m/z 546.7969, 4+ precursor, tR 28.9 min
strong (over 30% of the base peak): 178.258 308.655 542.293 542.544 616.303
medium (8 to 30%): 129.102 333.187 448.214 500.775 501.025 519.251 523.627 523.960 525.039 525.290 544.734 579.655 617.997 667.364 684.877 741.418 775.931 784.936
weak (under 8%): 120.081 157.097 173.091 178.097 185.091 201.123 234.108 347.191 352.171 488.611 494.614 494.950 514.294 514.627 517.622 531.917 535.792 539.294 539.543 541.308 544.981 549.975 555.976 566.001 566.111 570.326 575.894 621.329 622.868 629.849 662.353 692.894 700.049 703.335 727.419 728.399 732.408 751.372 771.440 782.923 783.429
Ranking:
1. SPHRAATSYRLKLSPADGTR (confidence 90%)
Elemental formula: C93H154N32O29; Calculated monoisotopic mass: 2183.1559 Da; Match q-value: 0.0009; Taxon: Homo sapiens; Observed mass: 2183.158 Da
Labelled peaks:
333.187 → y3
448.214 → y4
519.251 → y5
616.303 → y6
308.655 → y6 2+
703.335 → y7
352.171 → y7 2+
782.923 → y14 2+
667.364 → y18 3+
500.775 → y18 4+
525.039 → y19 4+
185.091 → b2
684.877 → b12 2+
741.418 → b13 2+
494.614 → b13 3+
784.936 → b14 2+
523.627 → b14 3+
555.976 → b15 3+
579.655 → b16 3+
617.997 → b17 3+
775.931 → b14-H2O 2+
157.097 → a2
542.293 → parent-H2O 4+
542.544 → parent-NH3 4+
173.091 → internal AT
201.123 → internal LS
494.950 → b13 3+ 13C
501.025 → y18 4+ 13C
523.960 → b14 3+ 13C
525.290 → y19 4+ 13C
783.429 → y14 2+ 13C

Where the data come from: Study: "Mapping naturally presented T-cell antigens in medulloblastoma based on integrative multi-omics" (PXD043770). Taxon: Homo sapiens. Sample conditions: material: brain tumor tissue; clinical group: medulloblastoma; extract: HLA class II immunoprecipitation (Tü39 and L243). Digestion enzyme: none used. Spectra were recorded on Orbitrap Fusion Lumos using HCD fragmentation.